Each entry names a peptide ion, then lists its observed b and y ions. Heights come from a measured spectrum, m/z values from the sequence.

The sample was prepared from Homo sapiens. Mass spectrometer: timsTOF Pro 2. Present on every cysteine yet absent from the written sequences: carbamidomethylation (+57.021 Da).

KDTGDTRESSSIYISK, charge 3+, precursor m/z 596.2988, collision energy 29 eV
510.292 ... 39 <y4>
517.225 ... 81 <b5>
582.760 ... 40 <b11^2>
635.836 ... 100 <y11^2>
639.302 ... 28 <b12^2>
720.834 ... 59 <b13^2>
721.860 ... 56 <y13^2>
772.384 ... 82 <y14^2>
777.376 ... 44 <b14^2>
829.897 ... 78 <y15^2>
1164.513 ... 8 <b11>
1277.597 ... 23 <b12>
1440.660 ... 32 <b13>

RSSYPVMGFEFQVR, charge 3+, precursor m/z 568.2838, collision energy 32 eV
274.187 ... 18 <y2>
494.236 ... 50 <b4>
549.314 ... 38 <y4>
678.357 ... 70 <y5>
690.357 ... 100 <b6>
821.397 ... 21 <b7>
825.425 ... 21 <y6>
878.419 ... 17 <b8>
882.447 ... 38 <y7>
1013.487 ... 16 <y8>
1112.556 ... 32 <y9>
1154.530 ... 25 <b10>

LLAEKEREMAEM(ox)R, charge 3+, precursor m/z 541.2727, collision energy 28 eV
322.154 ... 28 <y2>
522.234 ... 41 <y4>
534.234 ... 100 <y8^2>
550.792 ... 40 <b9^2>
598.282 ... 53 <y9^2>
650.832 ... 66 <b11^2>
662.803 ... 46 <y10^2>
698.321 ... 75 <y11^2>
754.863 ... 51 <y12^2>

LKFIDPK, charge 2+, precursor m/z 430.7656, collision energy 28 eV
244.166 ... 100 <y2>
359.193 ... 43 <y3>
389.255 ... 42 <b3>
472.277 ... 34 <y4>
502.339 ... 25 <b4>
617.366 ... 50 <b5>
619.345 ... 57 <y5>
747.440 ... 29 <y6>

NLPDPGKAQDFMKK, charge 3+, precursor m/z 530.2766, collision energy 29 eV
553.317 ... 50 <y4>
575.308 ... 100 <y10^2>
632.821 ... 56 <y11^2>
681.348 ... 81 <y12^2>
867.439 ... 77 <y7>
1149.609 ... 60 <y10>
1264.635 ... 27 <y11>

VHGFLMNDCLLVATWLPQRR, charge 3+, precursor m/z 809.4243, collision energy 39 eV
237.135 ... 40 <b2>
294.156 ... 98 <b3>
554.309 ... 60 <b5>
756.927 ... 69 <y12^2>
799.392 ... 51 <b7>
814.440 ... 61 <y13^2>
871.462 ... 62 <y14^2>
936.982 ... 100 <y15^2>
993.524 ... 64 <y16^2>
1095.569 ... 44 <y18^2>

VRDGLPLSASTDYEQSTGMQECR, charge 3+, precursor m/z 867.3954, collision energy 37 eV
390.660 ... 77 <y6^2>
455.261 ... 41 <b9^2>
464.192 ... 53 <y3>
541.309 ... 44 <b5>
548.729 ... 56 <y9^2>
592.251 ... 17 <y4>
606.815 ... 70 <b12^2>
688.346 ... 50 <b13^2>
723.291 ... 44 <y5>
751.446 ... 27 <b7>
752.868 ... 100 <b14^2>
780.313 ... 37 <y6>
802.819 ... 45 <y13^2>
816.897 ... 33 <b15^2>
838.478 ... 7 <b8>
860.413 ... 63 <b16^2>
881.360 ... 13 <y7>
909.515 ... 34 <b9>
925.370 ... 30 <y16^2>
968.392 ... 32 <y8>
996.547 ... 33 <b10>
1068.997 ... 46 <b20^2>
1096.451 ... 63 <y9>
1212.622 ... 35 <b12>
1225.494 ... 17 <y10>

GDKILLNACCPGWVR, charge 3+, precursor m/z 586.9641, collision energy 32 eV
274.187 ... 45 <y2>
387.689 ... 100 <y6^2>
414.235 ... 75 <b4>
614.341 ... 64 <y5>
640.403 ... 29 <b6>
754.446 ... 53 <b7>
774.372 ... 53 <y6>
825.483 ... 97 <b8>
934.402 ... 60 <y7>
1005.439 ... 36 <y8>

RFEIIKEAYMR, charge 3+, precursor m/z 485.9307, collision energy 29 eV
304.177 ... 77 <b2>
433.219 ... 28 <b3>
458.766 ... 100 <b7^2>
469.223 ... 39 <y3>
494.285 ... 55 <b8^2>
540.260 ... 33 <y4>
546.303 ... 32 <b4>
659.388 ... 42 <b5>
669.302 ... 34 <y5>
787.482 ... 10 <b6>
797.397 ... 47 <y6>

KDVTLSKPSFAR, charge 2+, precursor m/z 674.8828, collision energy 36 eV
444.245 ... 67 <b4>
577.309 ... 99 <y5>
792.436 ... 71 <y7>
869.509 ... 50 <b8>
905.520 ... 100 <y8>
1006.568 ... 67 <y9>

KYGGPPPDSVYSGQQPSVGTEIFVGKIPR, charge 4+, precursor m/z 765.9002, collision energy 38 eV
272.172 ... 19 <y2>
335.224 ... 28 <y6^2>
349.187 ... 19 <b3>
385.256 ... 66 <y3>
406.208 ... 17 <b4>
499.751 ... 28 <b10^2>
503.261 ... 26 <b5>
513.351 ... 33 <y4>
570.372 ... 32 <y5>
581.282 ... 29 <b11^2>
600.314 ... 23 <b6>
608.856 ... 35 <y11^2>
624.798 ... 39 <b12^2>
653.309 ... 16 <b13^2>
658.390 ... 25 <y12^2>
669.441 ... 27 <y6>
701.906 ... 29 <y13^2>
717.338 ... 13 <b14^2>
750.433 ... 100 <y14^2>
781.368 ... 38 <b15^2>
812.394 ... 24 <b8>
814.462 ... 35 <y15^2>
816.509 ... 18 <y7>
873.410 ... 19 <b17^2>
878.491 ... 33 <y16^2>
899.426 ... 17 <b9>
907.002 ... 25 <y17^2>
929.593 ... 4 <y8>
950.518 ... 27 <y18^2>
998.494 ... 58 <b10>
1001.979 ... 20 <b20^2>
1032.050 ... 33 <y19^2>
1058.636 ... 19 <y9>
1081.584 ... 28 <y20^2>
1125.100 ... 23 <y21^2>
1159.683 ... 15 <y10>
1161.557 ... 50 <b11>
1216.705 ... 8 <y11>
1248.589 ... 8 <b12>
1305.611 ... 7 <b13>
1315.773 ... 3 <y12>
1402.805 ... 21 <y13>
1433.670 ... 16 <b14>
1499.858 ... 17 <y14>
1561.728 ... 23 <b15>

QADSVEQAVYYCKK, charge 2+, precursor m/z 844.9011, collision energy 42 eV
200.103 ... 75 <b2>
275.208 ... 100 <y2>
402.162 ... 55 <b4>
435.238 ... 85 <y3>
501.230 ... 51 <b5>
598.302 ... 68 <y4>
630.273 ... 59 <b6>
758.332 ... 37 <b7>
761.365 ... 41 <y5>
829.369 ... 53 <b8>
860.433 ... 34 <y6>
931.471 ... 79 <y7>
1059.529 ... 9 <y8>
1091.500 ... 59 <b10>
1188.572 ... 37 <y9>
1374.672 ... 8 <y11>
1489.699 ... 19 <y12>